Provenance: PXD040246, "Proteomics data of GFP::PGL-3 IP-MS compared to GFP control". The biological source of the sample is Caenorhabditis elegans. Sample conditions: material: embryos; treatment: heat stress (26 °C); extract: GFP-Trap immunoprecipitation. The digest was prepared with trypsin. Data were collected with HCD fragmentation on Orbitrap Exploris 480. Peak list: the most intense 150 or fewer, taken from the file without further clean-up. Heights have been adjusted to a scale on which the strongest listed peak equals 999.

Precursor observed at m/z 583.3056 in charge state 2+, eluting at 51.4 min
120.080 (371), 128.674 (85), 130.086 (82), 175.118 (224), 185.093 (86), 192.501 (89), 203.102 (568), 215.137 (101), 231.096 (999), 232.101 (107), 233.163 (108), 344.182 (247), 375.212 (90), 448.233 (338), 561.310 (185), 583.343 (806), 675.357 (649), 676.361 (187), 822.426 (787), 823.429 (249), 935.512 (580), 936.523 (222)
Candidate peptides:
1. TELFNILC[+57.0215]R (99%)
Error: +0.4 ppm | Intensity explained: 80% | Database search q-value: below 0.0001
Matched peaks: 120.080 = imm(F); 175.118 = y1; 203.102 = a2; 231.096 = b2; 232.101 = b2 13C; 344.182 = b3; 448.233 = y3; 561.310 = y4; 675.357 = y5; 676.361 = y5 13C; 822.426 = y6; 823.429 = y6 13C; 935.512 = y7; 936.523 = y7 13C